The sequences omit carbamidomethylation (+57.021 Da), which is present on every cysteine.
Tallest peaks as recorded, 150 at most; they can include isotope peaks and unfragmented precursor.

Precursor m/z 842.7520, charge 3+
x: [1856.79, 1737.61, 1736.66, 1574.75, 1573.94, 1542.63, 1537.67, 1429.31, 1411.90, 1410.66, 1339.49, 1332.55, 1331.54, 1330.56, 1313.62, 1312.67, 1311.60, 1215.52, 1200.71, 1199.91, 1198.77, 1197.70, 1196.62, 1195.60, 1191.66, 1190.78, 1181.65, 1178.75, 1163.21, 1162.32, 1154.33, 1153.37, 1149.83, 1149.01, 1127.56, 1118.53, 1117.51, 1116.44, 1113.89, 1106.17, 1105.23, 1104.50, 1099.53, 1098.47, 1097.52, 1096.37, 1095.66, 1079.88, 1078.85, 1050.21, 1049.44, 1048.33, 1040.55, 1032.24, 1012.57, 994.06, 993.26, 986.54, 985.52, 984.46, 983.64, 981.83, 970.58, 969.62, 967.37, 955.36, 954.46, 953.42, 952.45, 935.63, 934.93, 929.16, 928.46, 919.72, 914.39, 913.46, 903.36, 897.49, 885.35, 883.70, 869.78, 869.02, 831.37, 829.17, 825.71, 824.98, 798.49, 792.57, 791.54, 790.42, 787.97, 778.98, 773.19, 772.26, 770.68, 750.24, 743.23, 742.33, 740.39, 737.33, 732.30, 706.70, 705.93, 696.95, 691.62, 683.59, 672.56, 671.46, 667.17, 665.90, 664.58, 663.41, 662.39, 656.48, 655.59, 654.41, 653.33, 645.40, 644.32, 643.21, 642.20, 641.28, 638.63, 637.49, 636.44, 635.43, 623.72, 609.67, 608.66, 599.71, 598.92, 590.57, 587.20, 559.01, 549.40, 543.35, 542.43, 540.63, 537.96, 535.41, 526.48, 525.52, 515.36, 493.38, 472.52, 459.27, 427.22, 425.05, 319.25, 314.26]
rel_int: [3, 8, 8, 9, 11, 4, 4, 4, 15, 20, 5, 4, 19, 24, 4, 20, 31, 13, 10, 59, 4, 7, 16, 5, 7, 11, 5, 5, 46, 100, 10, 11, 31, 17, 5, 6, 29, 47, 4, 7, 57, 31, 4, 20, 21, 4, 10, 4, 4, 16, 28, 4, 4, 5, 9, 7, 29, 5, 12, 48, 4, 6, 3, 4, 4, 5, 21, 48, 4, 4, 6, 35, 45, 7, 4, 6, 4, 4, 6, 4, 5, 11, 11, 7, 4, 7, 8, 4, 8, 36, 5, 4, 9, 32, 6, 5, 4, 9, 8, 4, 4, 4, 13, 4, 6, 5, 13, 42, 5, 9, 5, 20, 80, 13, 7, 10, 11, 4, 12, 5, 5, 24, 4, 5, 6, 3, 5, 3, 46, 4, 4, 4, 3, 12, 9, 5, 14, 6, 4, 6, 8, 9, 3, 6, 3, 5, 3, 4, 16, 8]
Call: KTAQLEPTDLVDVYYKPMDDGK
Posterior probability: 99%
PTMs: none
Formula: C112H176N26O38S
Calculated monoisotopic mass: 2525.2360 Da
Matched intensity: 56%
Bonds covered: 14 of 21
Neutral mass: 2525.234 Da
Residues the ladder does not order: A3-Q4, P7-D9, K16-D19, G21-K22
Fragment ions: y3 (319.25); b5 (542.43); b5 isotope (543.35); b10 2+ (549.40); y9 2+ (559.01); b11 2+ (598.92); y6-H2O (644.32); y6-H2O isotope (645.40); b6-H2O (653.33); b12 2+ (656.48); y6 or y17 3+ (662.39); y11 2+ (665.90); b6 (671.46); b6 isotope (672.56); b13 2+ (705.93); y13 2+ (772.26); y7 (790.42); y7 isotope (791.54); b15 2+ (869.02); y16 2+ (928.46); y8 (953.42); y8 isotope (954.46); b9 (984.46); b9 isotope (985.52); y17 2+ (993.26); y18 2+ (1049.44); b19-H2O 2+ (1095.66); b10 (1097.52); b19 2+ (1104.50); y9 (1116.44); y9 isotope (1117.51); y20 2+ (1149.01); b20 2+ (1162.32); b21 2+ or y21-H2O 2+ (1190.78); b11 (1196.62); b11 isotope (1197.70); y21 2+ (1199.91); y10 (1215.52); b12 (1311.60); b12 isotope (1312.67); y11 (1330.56); y11 isotope (1331.54); b13 (1410.66); y13 (1542.63)

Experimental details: In terms of species, the sample is from Oryza sativa. The protein sample was treated with trypsin for digestion. For these measurements the instrument was LTQ Orbitrap. MS2 resolution: low (0.5 m/z tolerance).